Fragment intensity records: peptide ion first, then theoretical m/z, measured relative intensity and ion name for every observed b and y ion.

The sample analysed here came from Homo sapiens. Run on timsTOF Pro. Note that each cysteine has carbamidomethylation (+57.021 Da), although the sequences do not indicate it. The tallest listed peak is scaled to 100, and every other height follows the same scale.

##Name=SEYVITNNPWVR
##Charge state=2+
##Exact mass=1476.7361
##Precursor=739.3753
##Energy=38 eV
m/z, Intensity, label
217.082, 82, b2
274.187, 75, y2
380.145, 52, b3
479.214, 46, b4
557.319, 74, y4
693.345, 44, b6
785.405, 100, y6
886.453, 49, y7
999.537, 75, y8
1098.605, 52, y9
1261.669, 45, y10

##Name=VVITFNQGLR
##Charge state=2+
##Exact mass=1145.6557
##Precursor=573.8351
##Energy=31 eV
m/z, Intensity, label
199.144, 70, b2
312.228, 55, b3
345.224, 84, y3
587.326, 45, y5
734.394, 91, y6
835.442, 100, y7
948.526, 69, y8

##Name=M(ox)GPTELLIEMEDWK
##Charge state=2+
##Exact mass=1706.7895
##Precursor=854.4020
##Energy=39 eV
m/z, Intensity, label
333.192, 83, y2
577.262, 43, y4
645.291, 100, b6
708.302, 77, y5
758.375, 43, b7
837.345, 86, y6
871.459, 62, b8
950.429, 50, y7
1000.502, 56, b9
1063.513, 36, y8
1176.597, 48, y9
1305.640, 47, y10
1560.761, 39, y13